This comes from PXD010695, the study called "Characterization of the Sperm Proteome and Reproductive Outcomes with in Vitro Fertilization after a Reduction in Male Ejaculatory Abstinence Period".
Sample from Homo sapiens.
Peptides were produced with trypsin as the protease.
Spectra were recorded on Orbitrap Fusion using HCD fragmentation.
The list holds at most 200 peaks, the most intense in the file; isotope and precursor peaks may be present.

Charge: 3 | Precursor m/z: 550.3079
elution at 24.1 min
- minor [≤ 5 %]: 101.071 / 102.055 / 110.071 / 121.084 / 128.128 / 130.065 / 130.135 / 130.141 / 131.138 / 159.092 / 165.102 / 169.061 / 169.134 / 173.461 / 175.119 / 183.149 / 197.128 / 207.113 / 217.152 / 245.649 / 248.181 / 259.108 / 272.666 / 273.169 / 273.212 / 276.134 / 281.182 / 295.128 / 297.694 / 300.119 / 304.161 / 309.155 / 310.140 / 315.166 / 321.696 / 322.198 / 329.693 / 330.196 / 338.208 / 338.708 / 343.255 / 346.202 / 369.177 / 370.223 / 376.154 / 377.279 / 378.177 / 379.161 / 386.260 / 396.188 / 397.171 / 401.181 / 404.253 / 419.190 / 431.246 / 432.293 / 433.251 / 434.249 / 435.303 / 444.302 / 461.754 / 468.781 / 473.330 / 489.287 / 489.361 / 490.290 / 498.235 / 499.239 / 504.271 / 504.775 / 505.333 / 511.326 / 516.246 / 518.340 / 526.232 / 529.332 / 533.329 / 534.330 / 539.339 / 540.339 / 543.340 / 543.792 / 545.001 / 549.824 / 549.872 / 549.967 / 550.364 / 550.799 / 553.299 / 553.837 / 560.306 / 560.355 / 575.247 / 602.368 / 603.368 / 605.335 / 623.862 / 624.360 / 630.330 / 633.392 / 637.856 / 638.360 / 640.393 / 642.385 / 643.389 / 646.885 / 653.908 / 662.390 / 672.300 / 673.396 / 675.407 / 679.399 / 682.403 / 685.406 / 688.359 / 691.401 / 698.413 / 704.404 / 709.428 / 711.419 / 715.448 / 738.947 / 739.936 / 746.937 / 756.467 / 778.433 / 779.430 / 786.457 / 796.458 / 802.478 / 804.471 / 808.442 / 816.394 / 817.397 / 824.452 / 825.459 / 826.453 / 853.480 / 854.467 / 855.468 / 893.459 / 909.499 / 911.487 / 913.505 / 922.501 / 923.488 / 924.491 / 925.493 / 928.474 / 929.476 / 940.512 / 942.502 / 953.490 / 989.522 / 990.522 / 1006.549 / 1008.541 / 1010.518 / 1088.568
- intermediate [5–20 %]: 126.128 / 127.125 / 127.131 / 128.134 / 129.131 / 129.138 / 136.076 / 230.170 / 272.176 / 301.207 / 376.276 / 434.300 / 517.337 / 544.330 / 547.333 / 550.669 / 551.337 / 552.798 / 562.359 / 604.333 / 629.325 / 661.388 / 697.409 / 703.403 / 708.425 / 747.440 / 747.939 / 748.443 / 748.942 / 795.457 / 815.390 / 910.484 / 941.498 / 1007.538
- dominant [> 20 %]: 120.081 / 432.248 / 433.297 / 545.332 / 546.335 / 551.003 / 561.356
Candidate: [TMT6plex]-AMLPPN[Deamidated]SFQGK[TMT6plex]
Certainty: confident, 99%
Other contenders: none close
PTMs: a TMT 6/10/11-plex tag on the N-terminus, deamidation on N6 and a TMT 6/10/11-plex tag on K11; Calculated mass: 1647.9060 Da; Mass error: -2.5 ppm; Explained intensity: 54%; Bonds covered: 10 of 10; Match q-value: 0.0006; Protein match: 2,4-dienoyl-CoA reductase [(3E)-enoyl-CoA-producing], mitochondrial (DECR1, Q16698); Location: 50-60; Protein's organism: Homo sapiens; Stretches of unproven order: none
What each peak is:
101.071,Q immonium
120.081,F immonium
121.084,F immonium M+1
126.128,reporter ion
127.125,reporter ion
127.131,reporter ion
128.128,reporter ion
128.134,reporter ion
129.131,reporter ion
129.138,reporter ion
130.135,reporter ion
130.141,reporter ion
131.138,reporter ion
217.152,y2++
230.170,whole tag
272.666,y3-NH3++
273.169,y3-NH3++ M+1
273.212,a1+
276.134,internal FQ
281.182,y3++
300.119,internal PN[Deamidated]S
301.207,b1+
310.140,internal PPN[Deamidated]
346.202,y4-NH3++
376.276,y1+
377.279,y1+ M+1
397.171,internal PPN[Deamidated]S
404.253,a2+
432.248,b2+
433.251,b2+ M+1
433.297,y2+
434.300,y2+ M+1
435.303,y2+ M+2
504.271,y7++
504.775,y7++ M+1
517.337,a3+
518.340,a3+ M+1
543.792,y8-H2O++
544.330,y3-NH3+
545.332,b3+
546.335,b3+ M+1
552.798,y8++
553.299,y8++ M+1
561.356,y3+
562.359,y3+ M+1
575.247,internal PN[Deamidated]SFQ
642.385,b4+
643.389,b4+ M+1
672.300,internal PPN[Deamidated]SFQ
691.401,y4-NH3+
708.425,y4+
709.428,y4+ M+1
778.433,y5-NH3+
779.430,y5-NH3+ M+1
795.457,y5+
796.458,y5+ M+1
854.467,b6+
855.468,b6+ M+1
893.459,y6-NH3+
910.484,y6+
911.487,y6+ M+1
913.505,a7+
923.488,b7-H2O+
924.491,b7-H2O+ M+1
925.493,b7-H2O+ M+2
941.498,b7+
942.502,b7+ M+1
989.522,y7-H2O+
990.522,y7-H2O+ M+1
1007.538,y7+
1008.541,y7+ M+1
1088.568,b8+